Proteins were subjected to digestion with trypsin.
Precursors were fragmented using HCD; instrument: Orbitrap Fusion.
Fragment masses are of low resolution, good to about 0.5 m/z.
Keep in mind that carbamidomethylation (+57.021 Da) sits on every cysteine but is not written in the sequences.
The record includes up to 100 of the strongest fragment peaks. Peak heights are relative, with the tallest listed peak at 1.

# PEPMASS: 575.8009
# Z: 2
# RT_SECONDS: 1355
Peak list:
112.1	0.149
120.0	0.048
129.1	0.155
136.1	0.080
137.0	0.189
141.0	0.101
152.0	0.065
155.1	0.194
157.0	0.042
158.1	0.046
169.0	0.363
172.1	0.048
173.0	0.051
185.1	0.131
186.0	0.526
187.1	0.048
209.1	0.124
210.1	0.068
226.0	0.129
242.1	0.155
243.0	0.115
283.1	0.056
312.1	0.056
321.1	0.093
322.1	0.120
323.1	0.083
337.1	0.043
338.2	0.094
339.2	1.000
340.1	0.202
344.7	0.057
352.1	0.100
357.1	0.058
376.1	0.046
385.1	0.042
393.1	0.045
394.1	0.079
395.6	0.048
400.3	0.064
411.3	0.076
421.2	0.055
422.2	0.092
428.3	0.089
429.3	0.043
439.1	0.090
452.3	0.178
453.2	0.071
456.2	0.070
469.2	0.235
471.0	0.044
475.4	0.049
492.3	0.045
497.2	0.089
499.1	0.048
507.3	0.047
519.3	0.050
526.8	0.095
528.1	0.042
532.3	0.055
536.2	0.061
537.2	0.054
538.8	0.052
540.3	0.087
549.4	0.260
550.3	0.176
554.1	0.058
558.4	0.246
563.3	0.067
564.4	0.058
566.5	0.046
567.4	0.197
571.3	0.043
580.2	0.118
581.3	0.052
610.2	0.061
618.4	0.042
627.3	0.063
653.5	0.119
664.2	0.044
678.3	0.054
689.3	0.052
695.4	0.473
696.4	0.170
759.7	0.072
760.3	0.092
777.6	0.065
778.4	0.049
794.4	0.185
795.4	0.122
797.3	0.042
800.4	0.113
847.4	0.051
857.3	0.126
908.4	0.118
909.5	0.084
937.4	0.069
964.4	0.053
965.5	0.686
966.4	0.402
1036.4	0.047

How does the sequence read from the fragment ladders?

The precursor ion (m/z 575.8009, charge 2+) has a neutral mass of 1149.587 Da.

Stepping through the y ions from the C-terminus, beginning from water plus a proton (19.018):
y(n) 155.1: +136.1 = a gap (residues unknown)
y(n) 242.1: +87.0 = S
y(n) 339.2: +97.1 = P
y(n) 452.3: +113.1 = L/I
y(n) 580.2: +127.9 = K/Q
y(n) 695.4: +115.2 = D
y(n) 794.4: +99.0 = V
y(n) 908.4: +114.0 = N
y(n) 965.5: +57.1 = G
How far from the last y ion to MH+? 185.1 = a gap that fits A + N, or G + K/Q (order open)

b-ion series, N-terminus onward, starting at 1.007 (a proton):
b2 186.0: +185.0 = a gap that fits A + N, or G + K/Q (order open)
b4 357.1: +171.1 = a gap that fits G + N (order open)
b5 456.2: +99.1 = V
b6 571.3: +115.1 = D

So far the sequence reads [185.0]GNVD(K/Q)LPS[136.1], with masses in place of the unread parts. L is written for L/I.

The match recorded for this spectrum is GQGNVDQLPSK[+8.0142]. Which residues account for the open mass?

GQ accounts for the 185.0 gap (calc. 185.080).
K[+8.0142] accounts for the 136.1 gap (calc. 136.109).
Total: 1149.587 Da calculated, 1149.587 Da from the precursor.

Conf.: confident
Explained peaks: y1 at 155.1 | y2 at 242.1 | y3 at 339.2 | y4 at 452.3 | y5 at 580.2 | y6 at 695.4 | y7 at 794.4 | y8 at 908.4 | y9 at 965.5 | b2 at 186.0 | b4 at 357.1 | b5 at 456.2 | b6 at 571.3 | y1-18 at 137.0 | y3-18 at 321.1 | y3-17 at 322.1 | y5-17 at 563.3 | y6-17 at 678.3 | b2-17 at 169.0 | b3-17 at 226.0 | b5-17 at 439.1 | b6-17 at 554.1 | a2 at 158.1 | y4 M+1 at 453.2 | y5 M+1 at 581.3 | y6 M+1 at 696.4 | y9 M+1 at 966.4